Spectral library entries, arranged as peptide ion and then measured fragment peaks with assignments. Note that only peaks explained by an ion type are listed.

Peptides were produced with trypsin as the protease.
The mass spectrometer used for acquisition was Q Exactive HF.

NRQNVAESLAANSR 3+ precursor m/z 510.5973
(158.092,11%) y1-NH3
(175.119,36%) y1
(245.124,18%) y2-NH3
(254.125,11%) b2-NH3
(271.151,11%) b2
(359.165,13%) y3-NH3
(376.192,15%) y3
(399.207,14%) b3
(447.232,53%) y4
(513.252,80%) b4
(518.267,100%) y5
(584.327,33%) a5
(612.321,34%) b5
(631.348,16%) y6
(655.360,13%) a6
(683.359,22%) b6
(700.369,8%) y7-H2O
(718.383,40%) y7
(784.406,10%) a7
(812.397,17%) b7
(829.419,10%) y8-H2O
(847.422,24%) y8
(881.424,25%) b8-H2O
(899.427,16%) b8
(918.454,14%) y9
Assignment confidence: 99%

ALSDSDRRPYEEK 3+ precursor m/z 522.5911
(129.102,100%) y1-H2O
(130.086,19%) y1-NH3
(136.076,17%) imm. Y
(147.113,13%) y1
(157.133,59%) a2
(173.129,4%) int(LS-CO)
(175.071,4%) int(SD-CO)
(185.056,7%) int(SD-H2O)
(185.128,11%) b2
(201.123,3%) int(LS)
(203.067,7%) int(SD)
(233.129,3%) int(PY-CO)
(258.144,10%) y2-H2O
(261.124,3%) int(PY)
(276.156,7%) y2
(387.187,4%) b4
(480.750,5%) y7-NH3++
(489.265,17%) y7++
(581.283,4%) b10++
(581.778,5%) y9-NH3++
(590.290,8%) y9++
(645.810,4%) b11++
(648.295,3%) y5-NH3
(665.323,5%) y5
(682.813,8%) y11-NH3++
(691.317,22%) y11++
(739.356,5%) y12-NH3++
(747.865,6%) y12++
Assignment confidence: 99%

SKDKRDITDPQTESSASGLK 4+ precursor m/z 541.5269
(129.102,100%) y1-H2O
(130.086,14%) y1-NH3
(147.112,25%) y1
(198.122,6%) b2-H2O
(216.134,6%) b2
(317.217,11%) y3
(331.163,10%) b3
(404.249,11%) y4
(475.289,8%) y5
(530.272,15%) b9++
(562.318,15%) y6
(649.351,34%) y7
(760.387,5%) y8-H2O
(844.413,13%) y16-NH3++
(879.440,8%) y9
(1059.537,13%) b9
Assignment confidence: 99%